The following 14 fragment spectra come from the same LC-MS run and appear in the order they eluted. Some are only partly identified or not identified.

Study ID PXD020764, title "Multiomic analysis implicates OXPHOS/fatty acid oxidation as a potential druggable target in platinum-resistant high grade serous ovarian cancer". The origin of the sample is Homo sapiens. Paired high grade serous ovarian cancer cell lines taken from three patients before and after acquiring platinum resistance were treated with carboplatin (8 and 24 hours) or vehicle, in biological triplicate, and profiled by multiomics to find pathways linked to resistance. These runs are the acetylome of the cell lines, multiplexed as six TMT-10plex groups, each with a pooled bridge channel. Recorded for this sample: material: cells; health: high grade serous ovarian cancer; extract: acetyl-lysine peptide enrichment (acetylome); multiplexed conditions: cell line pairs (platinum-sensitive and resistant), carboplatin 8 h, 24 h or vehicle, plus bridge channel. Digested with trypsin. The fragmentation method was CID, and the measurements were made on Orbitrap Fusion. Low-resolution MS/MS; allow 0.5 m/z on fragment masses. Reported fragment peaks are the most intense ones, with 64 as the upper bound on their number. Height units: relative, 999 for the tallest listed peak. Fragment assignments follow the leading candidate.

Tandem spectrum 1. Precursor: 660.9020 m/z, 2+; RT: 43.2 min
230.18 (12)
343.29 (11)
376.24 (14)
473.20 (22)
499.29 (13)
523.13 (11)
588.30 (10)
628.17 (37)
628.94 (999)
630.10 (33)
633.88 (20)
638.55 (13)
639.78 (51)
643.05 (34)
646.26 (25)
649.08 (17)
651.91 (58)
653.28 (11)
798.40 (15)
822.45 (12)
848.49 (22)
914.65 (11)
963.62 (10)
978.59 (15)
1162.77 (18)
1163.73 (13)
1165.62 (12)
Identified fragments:
- 651.91: precursor-H2O++
- 473.20: b6++
- 376.24: y1
Proposed peptide: [TMT6plex]-LGVK[Acetyl]EM[Oxidation]K[TMT6plex]
Confidence in the match: 0.90
Chemical formula: C53[13C]8H107N11[15N]2O16S
Mass error: +0.4 ppm
From protein: Charged multivesicular body protein 5 (CHMP5, Q9NZZ3)
Taxon: Homo sapiens
Neutral mass: 1319.789 Da
Order not shown by the fragments: L1-M6

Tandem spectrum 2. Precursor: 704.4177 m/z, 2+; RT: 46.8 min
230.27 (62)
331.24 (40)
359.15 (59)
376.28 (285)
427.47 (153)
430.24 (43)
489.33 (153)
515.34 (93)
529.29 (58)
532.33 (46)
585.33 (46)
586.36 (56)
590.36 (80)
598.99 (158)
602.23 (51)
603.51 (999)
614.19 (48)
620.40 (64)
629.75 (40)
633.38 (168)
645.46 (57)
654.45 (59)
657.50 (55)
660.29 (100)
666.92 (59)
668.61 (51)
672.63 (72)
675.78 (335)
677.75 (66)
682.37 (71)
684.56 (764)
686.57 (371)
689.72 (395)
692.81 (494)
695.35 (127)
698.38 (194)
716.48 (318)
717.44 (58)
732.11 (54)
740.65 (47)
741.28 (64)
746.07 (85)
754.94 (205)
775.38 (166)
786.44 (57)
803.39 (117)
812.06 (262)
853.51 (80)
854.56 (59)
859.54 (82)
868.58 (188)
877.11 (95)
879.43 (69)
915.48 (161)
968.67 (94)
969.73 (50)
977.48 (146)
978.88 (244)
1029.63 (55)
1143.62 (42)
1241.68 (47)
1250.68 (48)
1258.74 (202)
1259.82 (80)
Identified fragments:
- 376.28: y1
- 633.38: y3
- 775.38: b5
- 695.35: precursor-H2O++
- 660.29: b4
- 879.43: y5
- 359.15: y1-NH3
- 529.29: b3
- 430.24: b2
- 331.24: b1
Proposed peptide: [TMT6plex]-TVVMDK[Acetyl]SK[TMT6plex]
Confidence in the match: 0.90
Chemical formula: C56[13C]8H112N12[15N]2O18S
Mass error: -0.0 ppm
Neutral mass: 1406.821 Da
Order not shown by the fragments: K6-S7

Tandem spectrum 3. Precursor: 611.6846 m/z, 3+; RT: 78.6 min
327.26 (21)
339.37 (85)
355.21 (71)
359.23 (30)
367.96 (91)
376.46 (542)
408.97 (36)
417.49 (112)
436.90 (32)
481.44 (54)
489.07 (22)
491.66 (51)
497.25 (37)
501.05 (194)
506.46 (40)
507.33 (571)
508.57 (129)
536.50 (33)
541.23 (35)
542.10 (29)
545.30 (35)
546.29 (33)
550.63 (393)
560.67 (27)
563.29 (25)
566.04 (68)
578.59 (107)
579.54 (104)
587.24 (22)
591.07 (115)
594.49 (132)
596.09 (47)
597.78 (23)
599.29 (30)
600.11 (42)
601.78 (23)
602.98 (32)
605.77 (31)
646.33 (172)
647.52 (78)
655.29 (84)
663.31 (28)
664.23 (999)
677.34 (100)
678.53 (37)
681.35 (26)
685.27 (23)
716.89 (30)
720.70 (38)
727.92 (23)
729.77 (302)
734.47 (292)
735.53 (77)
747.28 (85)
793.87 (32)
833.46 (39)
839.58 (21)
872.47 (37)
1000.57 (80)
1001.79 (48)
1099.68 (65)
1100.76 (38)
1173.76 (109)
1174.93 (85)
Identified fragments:
- 664.23: b10++
- 507.33: y2
- 376.46: y1
- 550.63: b8++
- 729.77: b11++
- 734.47: y4
- 501.05: b7++
- 646.33: b4
- 594.49: y8++
- 417.49: y5++
- 578.59: b9++
- 677.34: y3
- 367.96: y4++
- 339.37: y3++
- 655.29: b10-H2O++ or b10-NH3++
- 1000.57: b7
- 647.52: b4 iso1
- 735.53: y4 iso1
- 1099.68: b8
- 481.44: y6++
- 833.46: y5
- 1100.76: b8 iso1
- 872.47: b6
- 678.53: y3 iso1
- 545.30: b3
- 436.90: b6++
- 359.23: y1-NH3
Proposed peptide: [TMT6plex]-IMATPEQVGK[Acetyl]MK[TMT6plex]
Confidence in the match: 0.99
Chemical formula: C75[13C]8H143N17[15N]2O22S2
Mass error: +0.8 ppm
From protein: X-ray repair cross-complementing protein 6 (XRCC6, P12956)
Taxon: Homo sapiens
Neutral mass: 1832.032 Da
Order not shown by the fragments: I1-A3, P5-E6

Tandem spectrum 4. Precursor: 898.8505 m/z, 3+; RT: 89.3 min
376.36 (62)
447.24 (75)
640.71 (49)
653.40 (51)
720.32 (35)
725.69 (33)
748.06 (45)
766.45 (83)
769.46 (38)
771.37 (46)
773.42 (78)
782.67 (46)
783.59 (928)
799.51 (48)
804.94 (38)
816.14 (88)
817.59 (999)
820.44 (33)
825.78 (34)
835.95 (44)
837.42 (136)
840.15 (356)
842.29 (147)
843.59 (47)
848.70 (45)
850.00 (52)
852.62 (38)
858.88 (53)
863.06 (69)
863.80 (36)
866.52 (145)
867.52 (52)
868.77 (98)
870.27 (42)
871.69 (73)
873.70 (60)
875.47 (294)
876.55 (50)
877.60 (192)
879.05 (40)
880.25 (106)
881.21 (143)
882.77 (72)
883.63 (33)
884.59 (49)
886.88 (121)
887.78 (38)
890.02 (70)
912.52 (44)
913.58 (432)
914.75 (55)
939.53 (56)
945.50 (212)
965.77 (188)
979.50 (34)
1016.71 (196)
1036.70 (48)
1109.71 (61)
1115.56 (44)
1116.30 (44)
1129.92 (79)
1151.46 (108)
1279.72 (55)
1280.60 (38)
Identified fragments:
- 817.59: y6
- 783.59: b13++
- 913.58: b7
- 840.15: b14++
- 875.47: b15++
- 945.50: y7
- 1016.71: y8
- 866.52: b15-H2O++
- 1151.46: b21-H2O++
- 1129.92: y9
- 447.24: y2
- 376.36: y1
- 1109.71: b9
- 914.75: b7 iso1
- 1279.72: b10
- 799.51: y6-H2O
- 771.37: b5
- 748.06: b12++
- 1280.60: b10 iso1
Proposed peptide: [TMT6plex]-VQGAWAAPVK[Acetyl]SQAIAQPATTAK[TMT6plex]
Confidence in the match: 0.99
Chemical formula: C116[13C]8H202N30[15N]2O34
Mass error: +1.0 ppm
From protein: Alpha-ketoglutarate-dependent dioxygenase alkB homolog 3 (ALKBH3, Q96Q83)
Taxon: Homo sapiens
Neutral mass: 2693.530 Da
Order not shown by the fragments: V1-W5, P8-V9, S11-Q12, P17-T20

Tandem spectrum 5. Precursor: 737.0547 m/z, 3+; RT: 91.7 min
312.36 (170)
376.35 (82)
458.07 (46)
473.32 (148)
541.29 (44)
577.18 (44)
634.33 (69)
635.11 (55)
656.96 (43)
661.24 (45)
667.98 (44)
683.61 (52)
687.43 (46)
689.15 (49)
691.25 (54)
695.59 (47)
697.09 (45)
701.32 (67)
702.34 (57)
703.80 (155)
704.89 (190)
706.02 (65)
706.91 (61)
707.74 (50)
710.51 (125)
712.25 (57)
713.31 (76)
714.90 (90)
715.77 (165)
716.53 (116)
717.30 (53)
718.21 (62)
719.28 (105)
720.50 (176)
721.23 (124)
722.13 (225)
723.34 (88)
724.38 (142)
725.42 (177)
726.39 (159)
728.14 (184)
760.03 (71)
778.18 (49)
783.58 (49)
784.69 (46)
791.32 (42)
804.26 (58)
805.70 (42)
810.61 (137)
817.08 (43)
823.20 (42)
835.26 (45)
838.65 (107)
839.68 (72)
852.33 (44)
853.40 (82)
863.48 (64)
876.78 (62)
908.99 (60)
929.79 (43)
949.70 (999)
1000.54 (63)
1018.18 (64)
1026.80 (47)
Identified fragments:
- 949.70: b14++
- 312.36: y2
- 703.80: b10++
- 810.61: b5 or b12++
- 760.03: b11++
- 1018.18: b15++
- 667.98: b9++
Proposed peptide: [TMT6plex]-VEVRPMMYVALTYDHR
Confidence in the match: 0.90
Chemical formula: C96[13C]4H158N25[15N]O26S2
Mass error: +1.6 ppm
From protein: Dihydrolipoyllysine-residue succinyltransferase component of 2-oxoglutarate dehydrogenase complex, mitochondrial (DLST, P36957)
Taxon: Homo sapiens
Neutral mass: 2208.142 Da
Order not shown by the fragments: V1-V9, T12-D14

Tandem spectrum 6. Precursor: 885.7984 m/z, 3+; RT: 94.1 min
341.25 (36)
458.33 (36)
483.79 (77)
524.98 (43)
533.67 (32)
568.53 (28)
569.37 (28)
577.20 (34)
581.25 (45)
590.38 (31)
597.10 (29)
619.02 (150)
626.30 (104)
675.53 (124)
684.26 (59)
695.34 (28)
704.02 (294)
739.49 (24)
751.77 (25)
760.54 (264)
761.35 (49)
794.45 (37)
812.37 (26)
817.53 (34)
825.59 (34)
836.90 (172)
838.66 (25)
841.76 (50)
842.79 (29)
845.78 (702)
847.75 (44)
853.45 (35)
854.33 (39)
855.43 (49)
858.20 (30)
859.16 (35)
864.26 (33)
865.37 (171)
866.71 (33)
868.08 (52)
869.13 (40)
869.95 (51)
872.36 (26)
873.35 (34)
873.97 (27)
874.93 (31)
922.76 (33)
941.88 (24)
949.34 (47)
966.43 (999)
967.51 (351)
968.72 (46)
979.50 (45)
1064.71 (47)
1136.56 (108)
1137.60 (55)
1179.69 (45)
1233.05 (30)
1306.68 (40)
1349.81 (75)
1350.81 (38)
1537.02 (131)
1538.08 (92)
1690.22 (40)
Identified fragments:
- 966.43: y9
- 845.78: b15++
- 967.51: y9 iso1
- 704.02: b13++
- 760.54: b14++
- 836.90: b15-H2O++ or b15-NH3++
- 865.37: b7
- 619.02: b11++
- 675.53: b12++
- 1136.56: y10
- 626.30: b4
- 483.79: y9++
- 1349.81: b12
- 684.26: y6
- 1137.60: y10 iso1
- 949.34: y9-NH3
- 1179.69: b10
- 979.50: b8
- 1306.68: y12
- 1350.81: b12 iso1
- 794.45: b6
- 458.33: b2
- 812.37: y7
Proposed peptide: [TMT6plex]-VEPAPAANSLGLGLK[Acetyl]PGQSM[Oxidation]MGSR
Confidence in the match: 0.50
Other candidates: [TMT6plex]-VEPAPAANSLGLGLK[Acetyl]PGQSMM[Oxidation]GSR (prob. 0.45)
From protein: Histone-lysine N-methyltransferase 2D (KMT2D, O14686)
Taxon: Homo sapiens
Neutral mass: 2654.373 Da

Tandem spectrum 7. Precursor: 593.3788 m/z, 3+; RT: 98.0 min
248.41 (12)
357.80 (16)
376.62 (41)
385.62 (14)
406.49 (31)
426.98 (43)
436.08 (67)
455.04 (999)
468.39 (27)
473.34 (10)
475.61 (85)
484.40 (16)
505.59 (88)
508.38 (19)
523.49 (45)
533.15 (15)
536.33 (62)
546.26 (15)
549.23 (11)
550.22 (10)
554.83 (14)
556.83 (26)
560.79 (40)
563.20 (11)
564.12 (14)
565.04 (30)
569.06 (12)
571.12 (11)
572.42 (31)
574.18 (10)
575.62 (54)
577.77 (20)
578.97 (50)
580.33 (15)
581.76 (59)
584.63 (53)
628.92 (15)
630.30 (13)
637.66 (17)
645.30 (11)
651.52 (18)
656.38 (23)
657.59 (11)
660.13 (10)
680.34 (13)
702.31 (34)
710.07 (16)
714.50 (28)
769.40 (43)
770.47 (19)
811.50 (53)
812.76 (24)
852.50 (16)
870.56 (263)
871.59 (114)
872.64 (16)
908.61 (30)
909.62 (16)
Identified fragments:
- 455.04: y6++
- 870.56: b6
- 871.59: b6 iso1
- 505.59: y7++
- 475.61: b7-H2O++
- 811.50: y5
- 426.98: b6-H2O++
- 769.40: b5
- 572.42: b9-H2O++
- 908.61: y6
- 714.50: y4
- 656.38: b4
- 770.47: b5 iso1
- 909.62: y6 iso1
Proposed peptide: [TMT6plex]-LEAIITPPPAK[Acetyl]K[TMT6plex]
Confidence in the match: 0.99
Chemical formula: C78[13C]8H146N16[15N]2O21
Mass error: +1.5 ppm
From protein: Core histone macro-H2A.1 (MACROH2A1, O75367)
Taxon: Homo sapiens
Neutral mass: 1777.115 Da
Order not shown by the fragments: L1-I4, P9-K12

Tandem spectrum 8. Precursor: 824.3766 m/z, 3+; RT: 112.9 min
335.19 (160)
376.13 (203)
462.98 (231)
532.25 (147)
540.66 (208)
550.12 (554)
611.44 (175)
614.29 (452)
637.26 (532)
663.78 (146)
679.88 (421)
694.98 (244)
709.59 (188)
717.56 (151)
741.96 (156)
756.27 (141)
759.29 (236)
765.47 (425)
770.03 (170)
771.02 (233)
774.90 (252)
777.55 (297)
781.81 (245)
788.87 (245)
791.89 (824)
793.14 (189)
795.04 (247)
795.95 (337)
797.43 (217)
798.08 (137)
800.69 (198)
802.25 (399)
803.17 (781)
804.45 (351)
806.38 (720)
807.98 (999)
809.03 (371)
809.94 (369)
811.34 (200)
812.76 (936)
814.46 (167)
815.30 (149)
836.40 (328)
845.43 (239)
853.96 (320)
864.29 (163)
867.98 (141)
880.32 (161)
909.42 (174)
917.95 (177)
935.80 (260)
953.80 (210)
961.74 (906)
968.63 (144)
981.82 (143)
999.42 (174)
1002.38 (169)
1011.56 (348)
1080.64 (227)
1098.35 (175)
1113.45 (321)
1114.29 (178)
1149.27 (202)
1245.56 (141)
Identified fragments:
- 961.74: b15++
- 550.12: y4
- 637.26: y5
- 765.47: y6
- 679.88: b10++
- 804.45: y13++
- 1011.56: b7
- 836.40: y7
- 1113.45: y9
- 853.96: b13++
- 777.55: b5
- 759.29: b5-H2O
- 1149.27: b18++
- 1114.29: y9 iso1
- 917.95: b14++
- 1098.35: b8
- 999.42: y8
- 864.29: b6
- 335.19: y2
- 532.25: b3 or y4-H2O
- 1245.56: b9
Proposed peptide: [TMT6plex]-NGMNMSFSFLNYAQSSQC[Carbamidomethyl]R
Confidence in the match: 0.99
Chemical formula: C101[13C]4H160N29[15N]O33S3
Mass error: +2.0 ppm
From protein: Protein MEMO1 (MEMO1, Q9Y316)
Taxon: Homo sapiens
Neutral mass: 2470.108 Da
Order not shown by the fragments: N1-M5, S16-Q17

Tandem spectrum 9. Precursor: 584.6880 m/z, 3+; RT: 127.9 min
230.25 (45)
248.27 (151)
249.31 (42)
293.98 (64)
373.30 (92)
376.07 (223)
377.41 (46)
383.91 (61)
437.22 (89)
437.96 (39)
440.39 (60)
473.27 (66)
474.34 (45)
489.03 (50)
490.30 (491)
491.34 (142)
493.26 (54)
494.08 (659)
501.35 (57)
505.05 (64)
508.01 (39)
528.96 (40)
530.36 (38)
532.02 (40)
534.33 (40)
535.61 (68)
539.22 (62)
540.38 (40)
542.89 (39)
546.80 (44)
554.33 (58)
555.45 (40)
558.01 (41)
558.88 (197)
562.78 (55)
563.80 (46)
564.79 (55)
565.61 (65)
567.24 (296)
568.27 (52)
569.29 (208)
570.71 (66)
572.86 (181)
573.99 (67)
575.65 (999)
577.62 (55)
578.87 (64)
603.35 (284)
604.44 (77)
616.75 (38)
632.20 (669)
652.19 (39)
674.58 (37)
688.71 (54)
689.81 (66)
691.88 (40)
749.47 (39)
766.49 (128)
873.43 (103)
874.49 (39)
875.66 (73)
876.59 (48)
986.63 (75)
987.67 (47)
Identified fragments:
- 575.65: b8++
- 632.20: b4 or b9++
- 494.08: b7++
- 490.30: y2
- 603.35: y3
- 376.07: y1
- 491.34: y2 iso1
- 766.49: y4
- 873.43: b6
- 373.30: b5++
- 437.22: b6++
- 604.44: y3 iso1
- 986.63: b7
- 440.39: y5++
- 501.35: b3
- 987.67: b7 iso1
- 874.49: b6 iso1
Proposed peptide: [TMT6plex]-SLAMLQLYINK[TMT6plex]
Confidence in the match: 0.99
Chemical formula: C75[13C]8H140N16[15N]2O20S
Mass error: +0.0 ppm
From protein: Glomulin (GLMN, Q92990)
Taxon: Homo sapiens
Neutral mass: 1751.042 Da
Order not shown by the fragments: S1-A3, M4-L5

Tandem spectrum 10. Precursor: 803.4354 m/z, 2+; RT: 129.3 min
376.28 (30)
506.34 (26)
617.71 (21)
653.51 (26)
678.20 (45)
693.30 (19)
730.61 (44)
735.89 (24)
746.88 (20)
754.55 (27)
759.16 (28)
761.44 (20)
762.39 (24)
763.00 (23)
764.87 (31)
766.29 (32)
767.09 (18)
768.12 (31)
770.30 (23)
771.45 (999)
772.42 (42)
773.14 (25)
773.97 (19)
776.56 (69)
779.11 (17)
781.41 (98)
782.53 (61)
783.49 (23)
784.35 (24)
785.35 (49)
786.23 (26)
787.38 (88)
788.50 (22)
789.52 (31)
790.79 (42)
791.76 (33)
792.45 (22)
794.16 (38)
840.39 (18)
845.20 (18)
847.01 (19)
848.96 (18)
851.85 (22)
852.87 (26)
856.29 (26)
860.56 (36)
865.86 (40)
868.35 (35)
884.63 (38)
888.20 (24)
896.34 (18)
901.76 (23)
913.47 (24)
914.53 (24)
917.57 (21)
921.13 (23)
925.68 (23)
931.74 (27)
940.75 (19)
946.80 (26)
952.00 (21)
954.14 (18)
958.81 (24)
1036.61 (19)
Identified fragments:
- 653.51: b3
- 506.34: b2
- 913.47: b5
Proposed peptide: [TMT6plex]-YLFIFSVANM[Oxidation]R
Confidence in the match: 0.90
Chemical formula: C73[13C]4H117N16[15N]O18S
Mass error: -1.6 ppm
From protein: mRNA turnover protein 4 homolog (MRTO4, Q9UKD2)
Taxon: Homo sapiens
Neutral mass: 1604.856 Da
Order not shown by the fragments: Y1-L2, I4-F5, S6-R11

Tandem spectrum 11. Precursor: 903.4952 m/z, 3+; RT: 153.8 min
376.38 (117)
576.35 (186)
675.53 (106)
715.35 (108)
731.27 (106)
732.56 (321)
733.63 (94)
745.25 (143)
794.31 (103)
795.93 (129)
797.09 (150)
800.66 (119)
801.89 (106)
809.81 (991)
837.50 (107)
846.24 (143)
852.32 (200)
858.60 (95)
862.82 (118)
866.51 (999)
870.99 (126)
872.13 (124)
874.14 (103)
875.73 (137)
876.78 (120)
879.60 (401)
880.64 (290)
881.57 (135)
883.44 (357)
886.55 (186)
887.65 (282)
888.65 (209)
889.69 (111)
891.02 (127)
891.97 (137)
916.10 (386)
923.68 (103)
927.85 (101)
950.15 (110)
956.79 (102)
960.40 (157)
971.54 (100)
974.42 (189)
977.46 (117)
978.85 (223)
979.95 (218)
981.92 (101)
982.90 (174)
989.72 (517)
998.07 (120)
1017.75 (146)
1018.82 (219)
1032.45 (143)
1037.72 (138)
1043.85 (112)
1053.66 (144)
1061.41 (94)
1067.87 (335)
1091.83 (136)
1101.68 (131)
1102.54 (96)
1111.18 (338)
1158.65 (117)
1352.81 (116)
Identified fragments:
- 809.81: b12++
- 879.60: y6
- 732.56: y5
- 880.64: y6 iso1
- 576.35: y3
- 960.40: b7
- 1017.75: b16++
- 745.25: b11++
- 1091.83: y8
- 1101.68: b18-H2O++
- 376.38: y1
- 715.35: b5
- 675.53: y4
- 733.63: y5 iso1
Proposed peptide: [TMT6plex]-LGLSDMNLYDHELVFGVSLK[TMT6plex]
Confidence in the match: 0.99
Chemical formula: C118[13C]8H200N26[15N]2O35S
Mass error: -0.8 ppm
From protein: Bleomycin hydrolase (BLMH, Q13867)
Taxon: Homo sapiens
Neutral mass: 2707.464 Da
Order not shown by the fragments: L1-D5, M6-N7, L8-H11, L13-V14, S18-L19

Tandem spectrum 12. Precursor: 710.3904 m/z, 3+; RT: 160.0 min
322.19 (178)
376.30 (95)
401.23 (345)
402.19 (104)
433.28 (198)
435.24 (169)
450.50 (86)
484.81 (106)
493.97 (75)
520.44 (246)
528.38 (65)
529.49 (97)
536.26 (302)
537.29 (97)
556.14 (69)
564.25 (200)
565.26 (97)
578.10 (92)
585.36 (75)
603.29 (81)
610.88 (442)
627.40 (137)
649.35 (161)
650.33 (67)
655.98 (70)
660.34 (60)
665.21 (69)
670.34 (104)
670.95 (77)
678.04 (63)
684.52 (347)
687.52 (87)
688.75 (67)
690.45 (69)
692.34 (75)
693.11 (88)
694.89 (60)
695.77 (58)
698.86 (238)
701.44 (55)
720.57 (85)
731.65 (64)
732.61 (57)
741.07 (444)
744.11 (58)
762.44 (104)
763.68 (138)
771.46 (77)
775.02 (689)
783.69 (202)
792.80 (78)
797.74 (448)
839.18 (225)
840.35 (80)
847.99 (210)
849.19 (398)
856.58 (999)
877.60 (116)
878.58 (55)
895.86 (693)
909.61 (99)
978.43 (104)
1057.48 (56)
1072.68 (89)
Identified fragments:
- 797.74: b12++
- 741.07: b11++
- 610.88: b9++
- 684.52: b10++
- 536.26: y4
- 520.44: b8-H2O++
- 847.99: b13++
- 322.19: y2
- 435.24: y3
- 649.35: y5
- 762.44: y6
- 909.61: y7
- 529.49: b8++
- 537.29: y4 iso1
- 1072.68: y8
- 771.46: b5
- 670.95: y11-H2O++
- 650.33: y5 iso1
- 744.11: y12++
- 1057.48: b8
Proposed peptide: [TMT6plex]-TPQSQQSAYFLLTLFR
Confidence in the match: 0.90
Chemical formula: C96[13C]4H154N23[15N]O27
Mass error: -1.2 ppm
From protein: E3 ubiquitin-protein ligase RNF213 (RNF213, Q63HN8)
Taxon: Homo sapiens
Neutral mass: 2128.149 Da
Order not shown by the fragments: T1-S4, Q6-A8, F15-R16

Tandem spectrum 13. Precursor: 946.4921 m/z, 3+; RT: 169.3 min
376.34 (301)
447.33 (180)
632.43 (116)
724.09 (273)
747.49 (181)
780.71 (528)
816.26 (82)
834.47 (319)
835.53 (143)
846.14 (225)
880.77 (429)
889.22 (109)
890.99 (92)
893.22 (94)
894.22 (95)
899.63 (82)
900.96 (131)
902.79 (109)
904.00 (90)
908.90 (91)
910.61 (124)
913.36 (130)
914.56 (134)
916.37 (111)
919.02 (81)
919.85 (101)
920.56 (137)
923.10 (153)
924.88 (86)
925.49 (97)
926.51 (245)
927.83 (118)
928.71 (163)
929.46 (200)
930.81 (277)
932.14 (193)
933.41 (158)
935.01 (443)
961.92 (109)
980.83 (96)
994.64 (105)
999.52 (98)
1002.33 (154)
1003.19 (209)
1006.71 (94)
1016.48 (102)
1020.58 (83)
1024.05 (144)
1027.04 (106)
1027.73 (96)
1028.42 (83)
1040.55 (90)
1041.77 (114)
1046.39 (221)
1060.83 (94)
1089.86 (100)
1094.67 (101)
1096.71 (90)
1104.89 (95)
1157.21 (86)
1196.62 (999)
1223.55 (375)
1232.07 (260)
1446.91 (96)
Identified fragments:
- 780.71: b10++
- 880.77: b12-H2O++
- 834.47: y6
- 376.34: y1
- 1232.07: b19++
- 926.51: b5
- 846.14: b11++
- 747.49: y5
- 447.33: y2
- 835.53: y6 iso1
- 632.43: y4
- 1094.67: b16-H2O++
- 1040.55: b6
- 899.63: y14++
Proposed peptide: [TMT6plex]-ALYYWNNEYIMSLISDNAAK[TMT6plex]
Confidence in the match: 0.90
Chemical formula: C125[13C]8H199N27[15N]2O37S
Mass error: +1.2 ppm
From protein: Serine/threonine-protein phosphatase 2A 56 kDa regulatory subunit gamma isoform (PPP2R5C, Q13362)
Taxon: Homo sapiens
Neutral mass: 2836.454 Da
Order not shown by the fragments: A1-W5, N7-I10, S12-I14, N17-A18

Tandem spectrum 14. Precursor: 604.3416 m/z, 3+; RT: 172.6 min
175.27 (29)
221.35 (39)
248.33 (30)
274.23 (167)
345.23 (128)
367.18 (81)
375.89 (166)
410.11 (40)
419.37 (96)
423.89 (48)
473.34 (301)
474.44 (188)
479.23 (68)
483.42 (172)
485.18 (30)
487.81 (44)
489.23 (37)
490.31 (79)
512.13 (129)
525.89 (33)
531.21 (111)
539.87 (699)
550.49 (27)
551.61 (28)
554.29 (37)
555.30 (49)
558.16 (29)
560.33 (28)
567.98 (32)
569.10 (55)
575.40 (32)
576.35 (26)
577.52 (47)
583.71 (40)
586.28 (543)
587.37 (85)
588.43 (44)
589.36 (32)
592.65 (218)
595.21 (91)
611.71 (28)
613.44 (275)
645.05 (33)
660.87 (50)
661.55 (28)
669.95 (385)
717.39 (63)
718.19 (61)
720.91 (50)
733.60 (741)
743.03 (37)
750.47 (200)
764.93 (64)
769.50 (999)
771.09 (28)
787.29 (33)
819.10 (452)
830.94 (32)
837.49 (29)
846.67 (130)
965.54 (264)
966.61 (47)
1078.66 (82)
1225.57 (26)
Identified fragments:
- 769.50: b11++
- 733.60: y6
- 539.87: b7++
- 586.28: y5
- 819.10: b12++
- 669.95: b9++
- 473.34: y4
- 613.44: b8++
- 965.54: b6
- 750.47: b4
- 483.42: b6++
- 274.23: y2
- 375.89: b4++
- 846.67: y7
- 345.23: y3
- 531.21: y9++ or b7-H2O++
- 419.37: b5++
- 587.37: y5 iso1
- 1078.66: b7
- 367.18: y6++
- 490.31: b2
- 423.89: y7++
- 966.61: b6 iso1
- 487.81: y8++
- 575.40: a3
- 837.49: b5
- 175.27: y1
- 1225.57: b8
Proposed peptide: [TMT6plex]-MELFSQLFIQAVR
Confidence in the match: 0.99
Chemical formula: C81[13C]4H136N19[15N]O21S
Mass error: +0.9 ppm
From protein: Cancer-related nucleoside-triphosphatase (NTPCR, Q9BSD7)
Taxon: Homo sapiens
Neutral mass: 1810.003 Da
Order not shown by the fragments: M1-E2, L3-F4